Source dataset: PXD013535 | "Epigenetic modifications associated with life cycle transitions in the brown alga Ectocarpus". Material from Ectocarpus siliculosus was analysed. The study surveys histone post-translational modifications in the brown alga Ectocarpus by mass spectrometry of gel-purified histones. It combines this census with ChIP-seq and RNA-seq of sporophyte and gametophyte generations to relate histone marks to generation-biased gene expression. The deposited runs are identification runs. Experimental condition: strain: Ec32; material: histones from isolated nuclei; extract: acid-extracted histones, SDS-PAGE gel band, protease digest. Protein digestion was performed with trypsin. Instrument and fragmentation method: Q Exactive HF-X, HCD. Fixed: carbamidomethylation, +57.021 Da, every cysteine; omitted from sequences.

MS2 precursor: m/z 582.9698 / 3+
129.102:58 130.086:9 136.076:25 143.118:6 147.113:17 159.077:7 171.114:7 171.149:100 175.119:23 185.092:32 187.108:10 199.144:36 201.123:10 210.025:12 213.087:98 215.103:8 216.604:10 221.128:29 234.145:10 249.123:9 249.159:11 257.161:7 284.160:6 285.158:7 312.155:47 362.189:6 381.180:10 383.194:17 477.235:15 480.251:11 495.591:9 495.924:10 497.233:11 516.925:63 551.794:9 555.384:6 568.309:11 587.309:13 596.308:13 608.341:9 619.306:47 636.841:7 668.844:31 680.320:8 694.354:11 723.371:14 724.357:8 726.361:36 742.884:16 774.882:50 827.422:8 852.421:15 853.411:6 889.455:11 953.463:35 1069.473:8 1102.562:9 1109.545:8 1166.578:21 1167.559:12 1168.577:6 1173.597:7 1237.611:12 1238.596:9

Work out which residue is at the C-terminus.
Lysine (K)

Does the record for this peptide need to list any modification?
Yes, the peptide bears oxidation on M15.

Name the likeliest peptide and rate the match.
* VVPDVAGGVTEDKVM[+15.9949]SK (99%)

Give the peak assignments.
147.113 y1, 234.145 y2, 381.180 y3, 480.251 y4, 608.341 y5, 723.371 y6, 362.189 y6^2+, 852.421 y7, 953.463 y8, 477.235 y8^2+, 1109.545 y10, 1166.578 y11, 1237.611 y12, 619.306 y12^2+, 668.844 y13^2+, 726.361 y14^2+, 774.882 y15^2+, 516.925 y15^3+, 199.144 b2, 129.102 y1-H2O, 130.086 y1-NH3, 587.309 y12-CH4SO^2+, 636.841 y13-CH4SO^2+, 694.354 y14-CH4SO^2+, 742.884 y15-CH4SO^2+, 171.149 a2, 143.118 internal VA-CO, 171.114 internal VA, 185.092 internal PD-CO, 187.108 internal DV-CO, 201.123 internal VT, 213.087 internal PD, 215.103 internal DV, 285.158 internal VAGG, 312.155 internal VPD, 383.194 internal PDVA, 497.233 internal PDVAGG